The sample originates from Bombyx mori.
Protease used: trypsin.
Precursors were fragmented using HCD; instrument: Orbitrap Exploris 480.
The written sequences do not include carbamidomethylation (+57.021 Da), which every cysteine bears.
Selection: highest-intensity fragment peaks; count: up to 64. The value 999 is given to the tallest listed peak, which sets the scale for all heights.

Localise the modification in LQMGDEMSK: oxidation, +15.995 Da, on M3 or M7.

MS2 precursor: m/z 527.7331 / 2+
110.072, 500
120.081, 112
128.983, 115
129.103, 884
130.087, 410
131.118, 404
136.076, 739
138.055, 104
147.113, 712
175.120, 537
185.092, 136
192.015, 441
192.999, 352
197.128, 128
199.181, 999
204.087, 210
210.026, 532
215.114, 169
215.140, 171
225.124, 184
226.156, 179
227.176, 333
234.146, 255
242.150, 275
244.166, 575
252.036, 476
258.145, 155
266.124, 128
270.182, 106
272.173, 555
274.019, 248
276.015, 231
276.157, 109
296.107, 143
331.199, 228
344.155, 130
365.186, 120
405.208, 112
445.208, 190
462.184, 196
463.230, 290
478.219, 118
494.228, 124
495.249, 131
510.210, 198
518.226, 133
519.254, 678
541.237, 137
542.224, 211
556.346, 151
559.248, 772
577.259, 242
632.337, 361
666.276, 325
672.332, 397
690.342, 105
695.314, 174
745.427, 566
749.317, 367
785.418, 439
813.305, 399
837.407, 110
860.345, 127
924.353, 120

Supporting ion data: y3 at 365.186, y4 at 494.228 and y6 at 666.276. Fit: M3, not M7. Assigned site M3: LQM[+15.9949]GDEMSK.

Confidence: 99%
Peak assignments: y1-H2O 129.103 | y1-NH3 130.087 | y1 147.113 | b2-NH3 225.124 | y2 234.146 | b2 242.150 | y3 365.186 | y8-H2O(2+) 462.184 | y4 494.228 | y6 666.276 | y7-CH4SO 749.317 | y7 813.305 | y8-NH3 924.353